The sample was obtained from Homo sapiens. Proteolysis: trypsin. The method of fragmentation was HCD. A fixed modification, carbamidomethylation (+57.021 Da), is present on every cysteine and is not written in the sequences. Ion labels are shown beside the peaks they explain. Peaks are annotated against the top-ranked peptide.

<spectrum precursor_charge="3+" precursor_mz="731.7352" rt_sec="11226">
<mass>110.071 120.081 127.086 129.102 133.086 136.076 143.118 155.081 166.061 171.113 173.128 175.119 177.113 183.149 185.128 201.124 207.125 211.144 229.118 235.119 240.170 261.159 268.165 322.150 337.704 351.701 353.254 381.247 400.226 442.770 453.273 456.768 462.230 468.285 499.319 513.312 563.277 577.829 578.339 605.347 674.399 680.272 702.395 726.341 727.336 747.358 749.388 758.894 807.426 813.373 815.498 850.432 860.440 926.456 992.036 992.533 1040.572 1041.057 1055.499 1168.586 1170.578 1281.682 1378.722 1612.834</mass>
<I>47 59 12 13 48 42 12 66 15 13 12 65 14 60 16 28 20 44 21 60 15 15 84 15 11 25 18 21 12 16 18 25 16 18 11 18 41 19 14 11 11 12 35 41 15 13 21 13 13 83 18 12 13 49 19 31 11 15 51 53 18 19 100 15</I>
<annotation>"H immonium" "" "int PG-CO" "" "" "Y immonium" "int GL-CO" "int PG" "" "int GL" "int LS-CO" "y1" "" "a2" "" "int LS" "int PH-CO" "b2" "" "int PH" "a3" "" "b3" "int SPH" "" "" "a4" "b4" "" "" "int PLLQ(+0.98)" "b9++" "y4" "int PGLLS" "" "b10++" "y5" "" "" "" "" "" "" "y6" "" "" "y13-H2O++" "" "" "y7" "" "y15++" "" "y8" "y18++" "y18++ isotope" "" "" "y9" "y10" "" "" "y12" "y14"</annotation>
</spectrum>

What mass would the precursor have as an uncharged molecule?
2192.184 Da [(m/z − 1.00728) × 3].

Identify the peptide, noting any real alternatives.
IPGLLSPHPLLQ(+0.98)LSYTATDR
Confidence in the match: near certain
Could also be: none close

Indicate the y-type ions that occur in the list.
y1, y4, y5, y6, y7, y8, y9, y10, y12, y14, y15 and y18.

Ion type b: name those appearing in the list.
b2, b3, b4, b9 and b10.